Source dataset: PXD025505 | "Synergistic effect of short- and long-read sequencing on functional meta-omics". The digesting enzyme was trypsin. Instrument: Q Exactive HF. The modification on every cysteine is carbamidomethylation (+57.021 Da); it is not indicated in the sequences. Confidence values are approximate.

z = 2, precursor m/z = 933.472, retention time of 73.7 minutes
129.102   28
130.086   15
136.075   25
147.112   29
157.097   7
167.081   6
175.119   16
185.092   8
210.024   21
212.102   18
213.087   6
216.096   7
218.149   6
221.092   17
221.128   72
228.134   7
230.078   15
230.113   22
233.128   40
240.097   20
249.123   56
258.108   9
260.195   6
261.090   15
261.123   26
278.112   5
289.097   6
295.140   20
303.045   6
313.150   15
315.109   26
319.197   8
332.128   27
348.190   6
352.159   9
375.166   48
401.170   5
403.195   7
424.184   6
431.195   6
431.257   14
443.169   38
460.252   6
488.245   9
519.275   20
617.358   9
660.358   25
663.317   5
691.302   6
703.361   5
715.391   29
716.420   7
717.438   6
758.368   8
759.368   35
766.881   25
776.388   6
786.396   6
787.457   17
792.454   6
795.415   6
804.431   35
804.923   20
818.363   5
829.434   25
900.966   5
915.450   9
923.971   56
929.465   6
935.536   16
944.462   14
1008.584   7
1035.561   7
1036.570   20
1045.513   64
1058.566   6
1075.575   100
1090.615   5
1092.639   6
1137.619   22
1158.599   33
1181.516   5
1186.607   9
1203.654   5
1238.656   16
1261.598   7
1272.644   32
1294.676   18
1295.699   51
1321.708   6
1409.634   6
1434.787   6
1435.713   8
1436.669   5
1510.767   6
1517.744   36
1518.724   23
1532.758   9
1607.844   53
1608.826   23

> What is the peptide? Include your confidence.
YGLPYNLTDNPVAETAK
Probability correct: 0.99
Lower-ranked matches: n/a

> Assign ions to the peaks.
y1-H2O	129.10
y1-NH3	130.09
immonium Y	136.08
y1	147.11
y2	218.15
b2	221.09
y3	319.20
internal-PYN	375.17
internal-LPYN	488.25
y5	519.28
b6-NH3	691.30
y7	715.39
y14-NH3^2	758.37
y14^2	766.88
y8	829.43
y9	944.46
y10	1045.51
y11	1158.60
y12	1272.64
y13	1435.71
y14	1532.76

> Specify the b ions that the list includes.
b2.

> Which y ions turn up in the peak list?
y1, y2, y3, y5, y7, y8, y9, y10, y11, y12, y13 and y14.

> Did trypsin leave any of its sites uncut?
Zero missed sites.